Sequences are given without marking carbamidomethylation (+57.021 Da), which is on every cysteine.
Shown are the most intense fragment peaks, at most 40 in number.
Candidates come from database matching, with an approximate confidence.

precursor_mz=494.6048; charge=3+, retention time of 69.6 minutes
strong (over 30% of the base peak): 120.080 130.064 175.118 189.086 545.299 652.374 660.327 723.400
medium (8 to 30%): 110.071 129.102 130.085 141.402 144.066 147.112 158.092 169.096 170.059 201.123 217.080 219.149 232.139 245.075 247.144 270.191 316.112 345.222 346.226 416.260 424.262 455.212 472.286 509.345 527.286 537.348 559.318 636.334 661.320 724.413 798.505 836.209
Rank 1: RIPGLDAVDEAIGR, 0.99
Monoisotopic mass: 1480.7998 Da | Mass error: -4.9 ppm | Matched intensity: 38% | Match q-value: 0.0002 | Source protein: DUF6754 domain-containing protein (NITMOv2_3300, A0A0K2GFG0) | Residues: 186-199 | Measured neutral mass: 1480.793 Da
Ions assigned: 158.092 y1-NH3, 175.118 y1, 232.139 y2, 270.191 b2, 316.112 int(DEA), 345.222 y3, 416.260 y4, 424.262 b4, 527.286 y5-H2O, 537.348 b5, 545.299 y5, 652.374 b6, 660.327 y6

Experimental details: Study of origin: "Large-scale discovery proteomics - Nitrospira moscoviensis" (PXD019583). The biological source of the sample is Nitrospira moscoviensis. Recorded for this sample: run type: fraction series; strain: M-1; genome: NZ_CP011801.1; material: cells; medium: NOB mineral salts medium with nitrite; setting: membrane bioreactor, steady state; extract: soluble protein fraction, high pH reversed-phase fractionated; fraction: high pH fraction 5. Peptides were produced with trypsin as the protease. The mass spectrometer used for acquisition was Q Exactive.